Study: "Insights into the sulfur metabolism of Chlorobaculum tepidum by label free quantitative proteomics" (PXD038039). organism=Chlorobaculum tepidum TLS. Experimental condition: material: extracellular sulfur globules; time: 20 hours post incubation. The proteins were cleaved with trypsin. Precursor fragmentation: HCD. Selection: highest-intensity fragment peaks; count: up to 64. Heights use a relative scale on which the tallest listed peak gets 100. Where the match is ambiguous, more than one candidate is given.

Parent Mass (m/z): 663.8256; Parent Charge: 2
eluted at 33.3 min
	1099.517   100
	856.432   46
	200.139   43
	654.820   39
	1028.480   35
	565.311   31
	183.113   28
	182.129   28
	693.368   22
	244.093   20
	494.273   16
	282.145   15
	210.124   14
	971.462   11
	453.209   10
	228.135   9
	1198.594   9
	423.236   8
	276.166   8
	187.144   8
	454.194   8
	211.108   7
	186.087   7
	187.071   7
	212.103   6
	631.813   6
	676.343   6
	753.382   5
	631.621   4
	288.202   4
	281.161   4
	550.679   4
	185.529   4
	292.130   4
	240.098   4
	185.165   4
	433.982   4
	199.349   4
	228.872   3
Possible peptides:
#1 QVAGDYQAAFTR, probability 0.99
Mods: none
Monoisotopic mass: 1325.6364 Da
Error: +0.2 ppm
Bonds covered: 10 of 11
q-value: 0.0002
Observed mass: 1325.637 Da
Order not fixed by the main ion series: T11-R12
Ions assigned: 200.14 = a2, 210.12 = b2-H2O, 211.11 = b2-NH3, 228.14 = b2, 244.09 = internal AGD, 276.17 = y2, 281.16 = b3-H2O, 282.15 = b3-NH3, 292.13 = internal YQ, 423.24 = y3, 453.21 = b5-H2O, 454.19 = b5-NH3, 494.27 = y4, 565.31 = y5, 654.82 = parent-H2O^2+, 676.34 = y6-NH3, 693.37 = y6, 856.43 = y7, 971.46 = y8, 1028.48 = y9, 1099.52 = y10, 1198.59 = y11